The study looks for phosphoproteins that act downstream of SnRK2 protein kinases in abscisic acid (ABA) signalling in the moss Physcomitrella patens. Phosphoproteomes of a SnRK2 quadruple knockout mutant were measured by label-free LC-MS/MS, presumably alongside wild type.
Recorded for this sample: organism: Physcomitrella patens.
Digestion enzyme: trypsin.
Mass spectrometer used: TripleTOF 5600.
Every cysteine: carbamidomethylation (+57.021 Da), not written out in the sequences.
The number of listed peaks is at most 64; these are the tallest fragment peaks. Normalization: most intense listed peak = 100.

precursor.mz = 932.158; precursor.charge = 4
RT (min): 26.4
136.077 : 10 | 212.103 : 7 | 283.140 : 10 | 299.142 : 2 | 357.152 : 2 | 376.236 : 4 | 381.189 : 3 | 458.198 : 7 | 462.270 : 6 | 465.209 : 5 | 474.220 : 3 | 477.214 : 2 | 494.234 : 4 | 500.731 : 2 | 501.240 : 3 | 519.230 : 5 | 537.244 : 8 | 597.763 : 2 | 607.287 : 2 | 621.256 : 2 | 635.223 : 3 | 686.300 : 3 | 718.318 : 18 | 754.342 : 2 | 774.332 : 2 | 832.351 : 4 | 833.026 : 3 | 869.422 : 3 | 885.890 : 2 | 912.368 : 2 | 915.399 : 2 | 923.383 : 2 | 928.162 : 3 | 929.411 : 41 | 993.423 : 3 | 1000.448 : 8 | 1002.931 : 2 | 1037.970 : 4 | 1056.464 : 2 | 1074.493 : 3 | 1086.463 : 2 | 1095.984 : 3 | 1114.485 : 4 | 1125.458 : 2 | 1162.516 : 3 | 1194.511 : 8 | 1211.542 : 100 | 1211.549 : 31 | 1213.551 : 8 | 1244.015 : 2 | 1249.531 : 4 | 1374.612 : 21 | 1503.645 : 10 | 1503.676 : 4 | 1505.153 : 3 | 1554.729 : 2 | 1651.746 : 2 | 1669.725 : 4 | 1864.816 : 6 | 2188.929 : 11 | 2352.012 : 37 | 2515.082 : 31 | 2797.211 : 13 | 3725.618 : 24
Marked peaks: 136.077 (Y immonium), 212.103 (int NP), 283.140 (int PNA), 357.152 (y3), 381.189 (b4), 458.198 (y4), 465.209 (y8++), 494.234 (int PNAPN), 500.731 (y9++), 537.244 (b6-H3PO4), 597.763 (y11-NH3++), 621.256 (y5), 635.223 (b6), 686.300 (b13-H2O++), 718.318 (y6), 832.351 (y7), 885.890 (b17-H2O++), 912.368 (y8-NH3), 923.383 (b18++), 929.411 (y8), 993.423 (b20-H2O++), 1000.448 (y9), 1037.970 (b21++), 1086.463 (b22-NH3++), 1114.485 (y10), 1194.511 (y11-NH3), 1211.542 (y11), 1249.531 (b24-NH3++), 1374.612 (y12), 1503.645 (b14), 1651.746 (y14), 1669.725 (b16-H2O), 2188.929 (b22), 2352.012 (b23), 2515.082 (b24), 2797.211 (b27), 3725.618 (parent)
Interpretation: TAAHSS[+79.9663]PPRGPSYNPSTGGTANYYPNAPNPYTSNH
Reliability: tentative
Other contenders: TAAHS[+79.9663]SPPRGPSYNPSTGGTANYYPNAPNPYTSNH, speculative; TAAHSSPPRGPSY[+79.9663]NPSTGGTANYYPNAPNPYTSNH, speculative
The doubt is over which residue is modified.
Neutral mass: 3724.603 Da